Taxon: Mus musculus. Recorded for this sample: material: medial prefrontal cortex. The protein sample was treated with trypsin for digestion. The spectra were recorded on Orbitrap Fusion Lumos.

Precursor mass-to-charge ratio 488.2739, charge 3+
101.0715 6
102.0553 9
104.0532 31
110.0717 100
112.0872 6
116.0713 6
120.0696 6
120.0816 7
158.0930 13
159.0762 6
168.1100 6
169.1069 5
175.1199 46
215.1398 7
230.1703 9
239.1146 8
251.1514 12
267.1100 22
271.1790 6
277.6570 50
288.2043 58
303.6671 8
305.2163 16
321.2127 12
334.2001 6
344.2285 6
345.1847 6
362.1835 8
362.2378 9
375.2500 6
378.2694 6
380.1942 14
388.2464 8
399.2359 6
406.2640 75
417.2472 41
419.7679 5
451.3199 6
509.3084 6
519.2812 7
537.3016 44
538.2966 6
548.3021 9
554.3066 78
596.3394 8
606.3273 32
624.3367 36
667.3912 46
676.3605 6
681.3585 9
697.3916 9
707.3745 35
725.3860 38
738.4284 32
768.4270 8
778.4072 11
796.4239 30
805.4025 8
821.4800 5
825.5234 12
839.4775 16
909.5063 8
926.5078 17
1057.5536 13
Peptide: (+304.21)-TMSTALHELR
Probability correct: 0.99
Modified residues: a TMTpro tag on the N-terminus; Chemical formula: C56[13C]7H108N16[15N]2O19S; Theoretical neutral mass: 1461.7934 Da; Error: +4.4 ppm; Bond coverage: 9 of 9; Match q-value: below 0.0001; Protein's organism: Mus musculus; Stretches of unproven order: none
Labelled peaks: 175.1199 -> y1; 288.2043 -> y2; 417.2472 -> y3; 554.3066 -> y4; 277.6570 -> y4 2+; 667.3912 -> y5; 334.2001 -> y5 2+; 738.4284 -> y6; 839.4775 -> y7; 926.5078 -> y8; 1057.5536 -> y9; 406.2640 -> b1; 537.3016 -> b2; 624.3367 -> b3; 725.3860 -> b4; 796.4239 -> b5; 909.5063 -> b6; 158.0930 -> y1-NH3; 271.1790 -> y2-NH3; 399.2359 -> y3-H2O; 606.3273 -> b3-H2O; 707.3745 -> b4-H2O; 778.4072 -> b5-H2O; 378.2694 -> a1; 509.3084 -> a2; 596.3394 -> a3; 697.3916 -> a4; 768.4270 -> a5; 239.1146 -> internal HE-CO; 251.1514 -> internal LH; 267.1100 -> internal HE; 362.1835 -> internal LHE-H2O; 380.1942 -> internal LHE; 102.0553 -> immonium E; 104.0532 -> immonium M; 110.0717 -> immonium H; 112.0872 -> immonium R-NH3; 305.2163 -> cleaved tag